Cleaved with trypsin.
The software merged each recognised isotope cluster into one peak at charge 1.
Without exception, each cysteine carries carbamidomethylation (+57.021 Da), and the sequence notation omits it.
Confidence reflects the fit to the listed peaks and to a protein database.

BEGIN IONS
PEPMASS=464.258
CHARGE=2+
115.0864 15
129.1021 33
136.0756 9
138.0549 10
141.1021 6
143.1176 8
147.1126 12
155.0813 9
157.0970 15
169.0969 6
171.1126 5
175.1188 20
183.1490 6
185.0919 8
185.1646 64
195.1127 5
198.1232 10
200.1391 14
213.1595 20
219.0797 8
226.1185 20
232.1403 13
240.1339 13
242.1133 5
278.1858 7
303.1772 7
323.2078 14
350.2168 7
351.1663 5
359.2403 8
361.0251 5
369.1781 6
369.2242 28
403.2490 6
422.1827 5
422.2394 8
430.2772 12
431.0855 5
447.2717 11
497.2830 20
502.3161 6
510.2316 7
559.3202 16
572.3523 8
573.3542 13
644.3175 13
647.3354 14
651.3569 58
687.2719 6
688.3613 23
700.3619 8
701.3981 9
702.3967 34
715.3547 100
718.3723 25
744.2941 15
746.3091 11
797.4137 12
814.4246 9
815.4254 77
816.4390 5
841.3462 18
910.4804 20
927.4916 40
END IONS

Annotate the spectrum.
* 175.12 = y1+
* 369.22 = y3+
* 497.28 = y4+
* 644.32 = y5+
* 715.35 = y6+
* 814.42 = y7+
* 213.16 = b2+
* 651.36 = y6-CH4SO+
* 185.16 = a2+

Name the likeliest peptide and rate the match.
LVAM[+15.9949]QPPR 99%

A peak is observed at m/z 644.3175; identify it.
The identity of the m/z 644.3175 peak is y5+: the last 5 residues (MQPPR), charge 1+.

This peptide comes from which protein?
THO complex subunit 7A-like (LOC104240946, A0A1U7XPZ3, Nicotiana sylvestris), residues 150 to 157; it is shared, with other genes numbering 2.

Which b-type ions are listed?
b2.